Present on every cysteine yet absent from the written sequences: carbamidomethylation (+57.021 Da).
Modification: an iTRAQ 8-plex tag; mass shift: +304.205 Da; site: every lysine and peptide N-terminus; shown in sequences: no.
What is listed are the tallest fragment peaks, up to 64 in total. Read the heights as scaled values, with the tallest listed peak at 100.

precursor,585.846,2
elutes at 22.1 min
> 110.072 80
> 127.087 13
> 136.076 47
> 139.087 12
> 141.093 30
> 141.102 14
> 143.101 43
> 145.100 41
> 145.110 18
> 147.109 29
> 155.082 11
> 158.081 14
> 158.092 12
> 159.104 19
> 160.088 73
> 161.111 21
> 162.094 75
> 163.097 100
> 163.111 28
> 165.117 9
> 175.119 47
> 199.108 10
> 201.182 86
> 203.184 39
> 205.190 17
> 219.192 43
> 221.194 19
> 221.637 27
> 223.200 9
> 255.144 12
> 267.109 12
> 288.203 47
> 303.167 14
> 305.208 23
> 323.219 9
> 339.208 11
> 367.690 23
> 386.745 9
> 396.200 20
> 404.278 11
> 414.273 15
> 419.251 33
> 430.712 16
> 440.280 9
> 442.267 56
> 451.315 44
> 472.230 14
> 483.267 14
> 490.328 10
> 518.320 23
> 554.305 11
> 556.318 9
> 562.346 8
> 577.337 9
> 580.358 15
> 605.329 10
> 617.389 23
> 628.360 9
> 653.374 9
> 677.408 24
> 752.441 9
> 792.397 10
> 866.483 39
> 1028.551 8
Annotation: 175.119 y1; 288.203 y2; 554.305 y4; 653.374 y5; 752.441 y6; 419.251 b1; 518.320 b2; 617.389 b3; 158.092 y1-NH3; 490.328 a2; 577.337 parent-NH3^2; 110.072 immonium H
Hits:
- NVVHELR, very strong, 99%
Molecular formula: C44[13C]7H87N16[15N]O14 | Matched intensity: 19% | Backbone bonds with an ion: 5 of 6 | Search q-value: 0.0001 | From protein: Cytoplasmic dynein 1 heavy chain 1 (DYNC1H1, Q14204) | Measured neutral mass: 1169.677 Da | Stretches of unproven order: H4-E5

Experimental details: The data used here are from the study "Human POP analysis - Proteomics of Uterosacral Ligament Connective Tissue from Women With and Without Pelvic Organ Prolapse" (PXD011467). The sample comes from Homo sapiens. Sample details: material: uterosacral ligament connective tissue. The proteins underwent trypsin digestion. Acquisition instrument: Q Exactive.